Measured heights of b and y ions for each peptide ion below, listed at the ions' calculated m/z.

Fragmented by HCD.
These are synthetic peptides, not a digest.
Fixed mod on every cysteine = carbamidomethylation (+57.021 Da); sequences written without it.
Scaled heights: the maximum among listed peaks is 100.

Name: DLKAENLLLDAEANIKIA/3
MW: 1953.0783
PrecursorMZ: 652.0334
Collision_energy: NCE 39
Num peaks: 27
203.139 38 y_2
229.118 46 b_2
331.234 71 y_3
336.172 8 b_6^2+
357.213 9 b_3
392.714 12 b_7^2+
444.318 12 y_4
449.256 8 b_8^2+
505.798 2 b_9^2+
529.298 3 y_10^2+
557.293 34 b_5
558.361 8 y_5
563.311 4 b_10^2+
598.830 2 b_11^2+
629.398 16 y_6
663.351 2 b_12^2+
671.336 79 b_6
758.441 9 y_7
784.420 100 b_7
812.433 2 b_15^2+
829.478 9 y_8
897.504 32 b_8
944.505 16 y_9
1010.588 4 b_9
1057.589 9 y_10
1125.615 6 b_10
1196.652 2 b_11

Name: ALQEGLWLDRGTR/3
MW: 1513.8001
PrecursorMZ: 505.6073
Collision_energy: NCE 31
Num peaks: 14
175.119 7 y_1
185.128 13 b_2
245.148 7 y_4^2+
302.662 3 y_5^2+
313.187 4 b_3
333.188 2 y_3
359.204 9 y_6^2+
452.243 21 y_7^2+
489.289 7 y_4
508.785 5 y_8^2+
537.296 49 y_9^2+
601.817 67 y_10^2+
665.847 100 y_11^2+
722.389 3 y_12^2+

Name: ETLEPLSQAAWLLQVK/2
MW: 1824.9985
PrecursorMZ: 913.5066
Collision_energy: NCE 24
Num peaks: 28
147.113 4 y_1
231.098 11 b_2
246.181 9 y_2
344.182 19 b_3
374.240 16 y_3
473.224 40 b_4
487.324 16 y_4
570.277 2 b_5
600.408 15 y_5
677.398 93 y_12^2+
683.361 6 b_6
741.919 9 y_13^2+
770.393 4 b_7
786.487 15 y_6
798.461 2 y_14^2+
857.524 14 y_7
898.452 4 b_8
928.561 18 y_8
969.489 3 b_9
1040.526 3 b_10
1056.620 13 y_9
1143.652 24 y_10
1226.605 2 b_11
1256.736 4 y_11
1339.689 3 b_12
1353.789 100 y_12
1452.773 2 b_13
1482.832 7 y_13

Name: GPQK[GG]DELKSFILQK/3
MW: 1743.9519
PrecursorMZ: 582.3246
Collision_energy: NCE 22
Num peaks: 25
147.113 52 y_1
155.081 14 b_2
275.171 8 y_2
283.140 8 b_3
388.255 11 y_3
432.271 30 y_7^2+
488.813 100 y_8^2+
501.340 11 y_4
505.767 19 b_8^2+
525.278 44 b_4
549.283 16 b_9^2+
553.334 53 y_9^2+
610.848 42 y_10^2+
622.817 23 b_10^2+
640.305 31 b_5
648.408 19 y_5
679.359 48 b_11^2+
731.917 98 y_11^2+
735.440 66 y_6
735.901 44 b_12^2+
769.348 52 b_6
795.946 95 y_12^2+
799.930 52 b_13^2+
863.535 12 y_7
882.432 47 b_7

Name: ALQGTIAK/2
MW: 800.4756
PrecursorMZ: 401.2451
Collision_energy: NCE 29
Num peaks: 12
147.113 28 y_1
185.128 44 b_2
218.150 39 y_2
309.184 5 y_6^2+
313.187 5 b_3
331.234 11 y_3
365.727 6 y_7^2+
432.282 6 y_4
471.256 1 b_5
489.303 74 y_5
617.362 100 y_6
730.446 7 y_7

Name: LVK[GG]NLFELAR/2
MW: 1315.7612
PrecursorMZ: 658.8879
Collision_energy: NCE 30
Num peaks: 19
175.119 12 y_1
213.160 17 b_2
246.156 13 y_2
359.240 17 y_3
455.298 27 b_3
488.283 20 y_4
552.812 82 y_8^2+
569.341 4 b_4
602.346 37 y_9^2+
635.351 54 y_5
682.425 6 b_5
748.435 37 y_6
829.493 2 b_6
862.478 100 y_7
958.536 2 b_7
1071.620 2 b_8
1104.616 69 y_8
1142.657 1 b_9
1203.684 3 y_9

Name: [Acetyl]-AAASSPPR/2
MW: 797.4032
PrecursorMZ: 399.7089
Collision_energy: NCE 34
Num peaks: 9
175.119 33 y_1
185.092 88 b_2
256.129 18 b_3
272.172 22 y_2
369.224 42 y_3
456.257 40 y_4
543.289 100 y_5
614.326 42 y_6
685.363 10 y_7

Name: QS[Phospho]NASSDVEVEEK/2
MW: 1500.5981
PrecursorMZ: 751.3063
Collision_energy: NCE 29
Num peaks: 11
147.113 14 y_1
276.155 24 y_2
405.198 35 y_3
504.266 32 y_4
633.309 41 y_5
732.377 23 y_6
847.404 36 y_7
934.436 63 y_8
1021.468 100 y_9
1092.505 26 y_10
1206.548 16 y_11